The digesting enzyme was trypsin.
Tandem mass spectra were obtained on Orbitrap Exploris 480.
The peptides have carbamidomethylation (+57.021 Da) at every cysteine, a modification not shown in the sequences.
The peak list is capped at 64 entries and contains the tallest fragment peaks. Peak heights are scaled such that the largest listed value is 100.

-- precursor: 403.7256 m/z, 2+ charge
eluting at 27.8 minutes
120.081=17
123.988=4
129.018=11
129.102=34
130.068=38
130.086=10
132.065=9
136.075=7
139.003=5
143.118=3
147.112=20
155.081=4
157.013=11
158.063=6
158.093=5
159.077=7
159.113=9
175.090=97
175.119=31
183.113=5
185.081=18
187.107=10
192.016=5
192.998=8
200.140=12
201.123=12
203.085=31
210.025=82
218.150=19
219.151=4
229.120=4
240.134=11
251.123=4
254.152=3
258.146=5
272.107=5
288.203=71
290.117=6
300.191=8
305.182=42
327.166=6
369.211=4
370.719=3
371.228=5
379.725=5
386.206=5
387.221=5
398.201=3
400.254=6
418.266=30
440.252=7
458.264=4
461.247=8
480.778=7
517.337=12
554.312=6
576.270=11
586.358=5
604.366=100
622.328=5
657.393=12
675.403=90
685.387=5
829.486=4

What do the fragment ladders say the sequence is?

The neutral mass calculated from the precursor m/z 403.7256 and charge 2+ is 805.437 Da.

y ions read from the C-terminal end; the starting point is water plus a proton (19.018):
y1 147.112: +128.094 = K
y2 218.150: +71.038 = A
y3 305.182: +87.032 = S
y4 418.266: +113.084 = L/I
y5 517.337: +99.071 = V
y6 604.366: +87.029 = S
y7 675.403: +71.037 = A
Step from the last y ion to MH+: 131.04 = M

b-ion ladder, read starting at the N-terminus, from a single proton (1.007):
b2 203.085: +202.078 = a mass that would fit A + M, or D + S, or T + T
b3 290.117: +87.032 = S

Record: peptide MASVLSAK, matched; mass 805.437 Da, calculated. The mass differences alone cannot distinguish L from I.

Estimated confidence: high
Fragment annotation:
  147.112 y(1)
  218.150 y(2)
  305.182 y(3)
  418.266 y(4)
  517.337 y(5)
  604.366 y(6)
  675.403 y(7)
  203.085 b(2)
  290.117 b(3)
  129.102 y(1)-18
  130.086 y(1)-17
  200.140 y(2)-18
  201.123 y(2)-17
  400.254 y(4)-18
  586.358 y(6)-18
  657.393 y(7)-18
  272.107 b(3)-18
  175.090 a(2)
  159.077 internal-AS
  159.113 internal-SV-28
  187.107 internal-SV
  240.134 internal-ASV-18
  258.146 internal-ASV
  300.191 internal-SVL
  371.228 internal-ASVL
  387.221 internal-SVLS